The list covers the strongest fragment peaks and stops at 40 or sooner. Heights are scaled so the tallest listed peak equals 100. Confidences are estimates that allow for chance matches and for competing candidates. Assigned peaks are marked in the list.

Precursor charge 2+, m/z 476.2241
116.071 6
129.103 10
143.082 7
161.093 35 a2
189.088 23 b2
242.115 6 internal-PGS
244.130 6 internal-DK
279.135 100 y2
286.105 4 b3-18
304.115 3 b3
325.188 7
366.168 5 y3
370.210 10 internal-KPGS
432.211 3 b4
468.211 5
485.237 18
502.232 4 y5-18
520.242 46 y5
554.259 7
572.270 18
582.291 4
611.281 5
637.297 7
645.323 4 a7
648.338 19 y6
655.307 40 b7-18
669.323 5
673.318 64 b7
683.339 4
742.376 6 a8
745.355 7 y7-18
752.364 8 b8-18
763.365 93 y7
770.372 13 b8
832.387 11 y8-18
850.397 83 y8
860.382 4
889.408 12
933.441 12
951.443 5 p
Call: TSDKPGSPY, probability 0.99
Modifications: none; Chemical formula: C41H62N10O16; Theoretical neutral mass: 950.4345 Da; Share of listed intensity explained: 82%; Bond coverage: 7 of 8; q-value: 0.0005; Source protein: Long-chain-fatty-acid--CoA ligase 4 (ACSL4, O60488); Residues: 51-59

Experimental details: organism=Homo sapiens. HLA class I complexes immunoprecipitated with W6/32 antibody, eluted with acetic acid, peptides separated on ProSwift RP-1S into two pooled fractions (even/odd), label-free, Orbitrap Fusion Lumos. The sample: strain: HCT116; material: colon cancer cells. Keep in mind that nobody digested this sample with a protease before measuring it. The mass spectrometer used for acquisition was Orbitrap Fusion Lumos.